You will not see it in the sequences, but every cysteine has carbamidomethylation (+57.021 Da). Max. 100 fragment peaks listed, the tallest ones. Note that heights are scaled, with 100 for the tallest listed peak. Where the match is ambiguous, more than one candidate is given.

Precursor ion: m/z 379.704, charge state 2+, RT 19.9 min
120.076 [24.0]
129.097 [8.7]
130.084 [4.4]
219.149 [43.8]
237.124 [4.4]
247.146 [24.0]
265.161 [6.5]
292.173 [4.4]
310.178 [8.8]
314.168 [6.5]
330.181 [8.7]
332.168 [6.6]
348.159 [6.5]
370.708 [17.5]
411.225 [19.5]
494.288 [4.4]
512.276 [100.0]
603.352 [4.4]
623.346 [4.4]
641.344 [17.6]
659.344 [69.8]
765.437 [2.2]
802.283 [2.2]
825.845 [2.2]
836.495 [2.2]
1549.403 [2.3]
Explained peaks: y(6) = 659.344 | b(3) = 314.168 | b(4) = 411.225 | b(5) = 512.276 | p-H2O++ = 370.708
Peptide call: VVDPTEV
Confidence: fairly high
Calculated mass: 757.3858 Da | Bonds covered: 4 of 6 | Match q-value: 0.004 | Residues whose order the peaks leave open: V2-D3, E6-V7

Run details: The peptides result from digestion with trypsin.